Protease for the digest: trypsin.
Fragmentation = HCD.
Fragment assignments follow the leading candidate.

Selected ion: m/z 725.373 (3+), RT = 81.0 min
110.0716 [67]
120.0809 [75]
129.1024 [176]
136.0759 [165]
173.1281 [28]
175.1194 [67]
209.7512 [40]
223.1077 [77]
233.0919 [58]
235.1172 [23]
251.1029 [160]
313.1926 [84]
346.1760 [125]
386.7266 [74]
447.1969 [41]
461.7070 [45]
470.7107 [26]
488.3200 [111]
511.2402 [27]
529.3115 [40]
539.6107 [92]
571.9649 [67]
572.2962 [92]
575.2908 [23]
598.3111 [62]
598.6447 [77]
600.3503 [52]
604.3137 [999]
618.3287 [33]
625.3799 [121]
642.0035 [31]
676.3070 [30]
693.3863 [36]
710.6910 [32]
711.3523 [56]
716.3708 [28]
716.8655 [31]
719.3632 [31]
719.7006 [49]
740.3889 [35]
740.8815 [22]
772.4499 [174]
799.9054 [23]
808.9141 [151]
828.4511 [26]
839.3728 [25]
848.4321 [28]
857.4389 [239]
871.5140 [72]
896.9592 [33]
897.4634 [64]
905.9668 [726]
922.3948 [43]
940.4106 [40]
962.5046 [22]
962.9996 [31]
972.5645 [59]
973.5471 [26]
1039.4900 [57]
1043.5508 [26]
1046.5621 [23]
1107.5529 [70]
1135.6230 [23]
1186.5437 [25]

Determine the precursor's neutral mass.
It comes to 2173.097 Da, via (m/z − 1.00728) × 3.

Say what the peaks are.
110.07 immonium H
120.08 immonium F
136.08 immonium Y
175.12 y1
223.11 a2
233.09 b2-H2O
235.12 int PH
251.10 b2
313.19 y5++
346.18 b3-H2O
386.73 y6++
447.20 int PPHD
488.32 y4
511.24 b9-H2O++
604.31 y15+++
625.38 y5
676.31 int PPHDTQ
719.36 parent-H2O+++
719.70 parent-NH3+++
740.39 y12++
772.45 y6
799.91 y13-H2O++
808.91 y13++
848.43 y14-H2O++
857.44 y14++
871.51 y7
896.96 y15-H2O++
897.46 y15-NH3++
905.97 y15++
962.50 y16++
963.00 y16++ isotope
972.56 y8
1039.49 b9
1135.62 y9

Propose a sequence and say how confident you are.
* YSIPPHDTQYTVFHSLIR: 0.99